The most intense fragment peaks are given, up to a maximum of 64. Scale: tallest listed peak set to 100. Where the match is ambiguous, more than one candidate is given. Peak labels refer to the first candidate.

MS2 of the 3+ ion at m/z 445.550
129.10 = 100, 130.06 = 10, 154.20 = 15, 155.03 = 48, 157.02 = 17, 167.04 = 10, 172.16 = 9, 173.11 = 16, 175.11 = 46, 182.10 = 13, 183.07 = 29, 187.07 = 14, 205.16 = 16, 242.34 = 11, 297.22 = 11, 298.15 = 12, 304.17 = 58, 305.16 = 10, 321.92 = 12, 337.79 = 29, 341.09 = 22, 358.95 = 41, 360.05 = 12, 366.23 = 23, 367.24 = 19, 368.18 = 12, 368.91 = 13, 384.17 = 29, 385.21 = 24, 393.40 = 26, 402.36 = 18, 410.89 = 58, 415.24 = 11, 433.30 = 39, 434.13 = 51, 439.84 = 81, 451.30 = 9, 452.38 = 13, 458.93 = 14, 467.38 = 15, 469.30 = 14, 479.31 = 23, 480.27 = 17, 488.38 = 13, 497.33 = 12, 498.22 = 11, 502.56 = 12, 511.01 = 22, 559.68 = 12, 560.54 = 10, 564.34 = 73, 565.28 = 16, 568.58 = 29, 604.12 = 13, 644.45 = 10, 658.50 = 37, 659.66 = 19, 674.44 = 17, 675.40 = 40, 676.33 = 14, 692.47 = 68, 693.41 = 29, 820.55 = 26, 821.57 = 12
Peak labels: a2 172.16, y1 175.11, b2-H2O 182.10, b3-H2O 297.22, b3-NH3 298.15, y2 304.17, b4-H2O 384.17, y6 2+ 410.89, y3-H2O 415.24, y3 433.30, parent-H2O 3+ 439.84, y7 2+ 467.38, y8 2+ 511.01, y4 564.34, y4 iso1 565.28, y9 2+ 568.58, y10 2+ 604.12, y5 692.47, y5 iso1 693.41, y6 820.55, y6 iso1 821.57
Possible identities:
  QADSIKQMEER, probability 0.99
Molecular formula: C53H91N17O21S
Calculated monoisotopic mass: 1333.6296 Da
Share of listed intensity explained: 43%
Bond coverage: 10 of 10
Neutral mass: 1333.628 Da

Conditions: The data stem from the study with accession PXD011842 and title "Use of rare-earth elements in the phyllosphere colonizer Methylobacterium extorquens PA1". The sample was sourced from Methylorubrum extorquens PA1. Sample conditions: strain: PA1; material: bacterial cells. Proteolytic enzyme: trypsin. The instrument in this experiment was Orbitrap Fusion; ions were fragmented by HCD. The fragment scans are low resolution (about ±0.5 m/z).